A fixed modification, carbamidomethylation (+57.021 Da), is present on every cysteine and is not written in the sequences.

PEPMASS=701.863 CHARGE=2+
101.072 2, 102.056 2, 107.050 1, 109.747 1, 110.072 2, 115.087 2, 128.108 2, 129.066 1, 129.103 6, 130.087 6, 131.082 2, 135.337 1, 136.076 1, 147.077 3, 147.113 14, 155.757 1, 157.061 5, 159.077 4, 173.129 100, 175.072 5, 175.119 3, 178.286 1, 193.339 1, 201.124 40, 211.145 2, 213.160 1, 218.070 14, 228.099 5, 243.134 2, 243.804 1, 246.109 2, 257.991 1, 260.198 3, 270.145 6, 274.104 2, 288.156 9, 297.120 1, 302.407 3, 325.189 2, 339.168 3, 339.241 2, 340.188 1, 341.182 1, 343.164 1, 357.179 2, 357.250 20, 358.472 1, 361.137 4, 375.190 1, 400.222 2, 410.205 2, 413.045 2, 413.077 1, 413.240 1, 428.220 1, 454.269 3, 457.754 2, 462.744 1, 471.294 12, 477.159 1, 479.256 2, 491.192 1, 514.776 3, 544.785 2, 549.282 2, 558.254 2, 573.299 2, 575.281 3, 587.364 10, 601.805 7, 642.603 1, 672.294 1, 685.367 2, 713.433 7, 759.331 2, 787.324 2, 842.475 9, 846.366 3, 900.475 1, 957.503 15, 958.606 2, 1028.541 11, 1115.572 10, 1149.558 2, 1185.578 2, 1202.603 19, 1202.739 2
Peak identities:
a2 173.129
b2 201.124
y3 357.250
y10 1202.603
y7 957.503
y1 147.113
y4 471.294
y8 1028.541
y9 1115.572
b3 288.156
y6 842.475
y5 713.433
y10 2+ 601.805
b3-H2O 270.145
y1-NH3 130.087
y1-H2O 129.103
SS-H2O internal 157.061
SSA-H2O internal 228.099
SS internal 175.072
SSAD internal 361.137
SA internal 159.077
SS-CO internal 147.077
y2 260.198
y8 2+ 514.776
y4-NH3 454.269
SA-CO internal 131.082
PL internal 211.145
y7 2+ 479.256
ADEK[GG] internal 558.254
Imm-E 102.056
SAD internal 274.104
SSA internal 246.109
y3-H2O 339.241
NPL internal 325.189
y10-NH3 1185.578
b4-H2O 357.179
y9-H2O 2+ 549.282
b4 375.190
b5-H2O 428.220
Candidates:
1) SLSSADEK[GG]NPLK | confident, 99%
Formula: C58H99N17O23 | Explained intensity: 78% | Protein: Thiosulfate sulfurtransferase/rhodanese-like domain-containing protein 2 (TSTD2, Q5T7W7) | Residues: 124-135 | Protein's organism: Homo sapiens | Measured neutral mass: 1401.711 Da | Order not fixed by the main ion series: S1-L2

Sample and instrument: Species sampled: Homo sapiens. The sample: strain: U2OS; material: cells; treatment: MG132 (proteasome inhibitor); dose: 10 µM; time: 4 h; medium: DMEM with 10% fetal bovine serum; extract: diGly (K-ε-GG) antibody enrichment; fraction: pool P1. For digestion, trypsin was used. Data were collected with HCD fragmentation on Q Exactive.